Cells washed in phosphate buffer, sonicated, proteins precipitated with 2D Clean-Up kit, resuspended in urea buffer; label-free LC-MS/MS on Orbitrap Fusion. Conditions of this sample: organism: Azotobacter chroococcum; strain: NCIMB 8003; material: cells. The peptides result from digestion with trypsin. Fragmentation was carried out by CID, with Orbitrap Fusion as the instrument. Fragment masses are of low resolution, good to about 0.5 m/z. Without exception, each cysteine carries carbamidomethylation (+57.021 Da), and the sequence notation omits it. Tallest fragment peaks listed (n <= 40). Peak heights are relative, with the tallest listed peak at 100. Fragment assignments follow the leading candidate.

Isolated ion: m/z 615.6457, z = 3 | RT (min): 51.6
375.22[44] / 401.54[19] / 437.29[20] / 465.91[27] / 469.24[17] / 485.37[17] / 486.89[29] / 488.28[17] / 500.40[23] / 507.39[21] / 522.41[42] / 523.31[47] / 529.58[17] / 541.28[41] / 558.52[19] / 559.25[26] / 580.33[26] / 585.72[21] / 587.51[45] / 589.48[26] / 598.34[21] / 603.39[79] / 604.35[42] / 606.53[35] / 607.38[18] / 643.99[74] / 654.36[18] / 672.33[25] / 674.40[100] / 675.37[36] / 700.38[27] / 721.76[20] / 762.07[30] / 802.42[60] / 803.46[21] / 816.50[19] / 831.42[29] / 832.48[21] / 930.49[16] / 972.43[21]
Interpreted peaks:
y3 375.22
y4 488.28
y5 603.39
y6 674.40
y7 802.42
y8(2+) 437.29
y9 930.49
y9(2+) 465.91
y12(2+) 587.51
y13(2+) 643.99
y14(2+) 700.38
b5 559.25
b6 672.33
b10 972.43
b10(2+) 486.89
b11(2+) 522.41
b5-18 541.28
b6-18 654.36
y6 iso1 675.37
y7 iso1 803.46
Peptide call: ENTTIIDGAGAQADIEAR
Reliability: high, 99%
Elemental formula: C75H125N23O31
Precursor error: +13.0 ppm
Intensity explained: 61%
Bond coverage: 10 of 17
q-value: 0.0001
Precursor neutral mass: 1843.915 Da
Order not fixed by the main ion series: E1-T4, D7-A9, E16-R18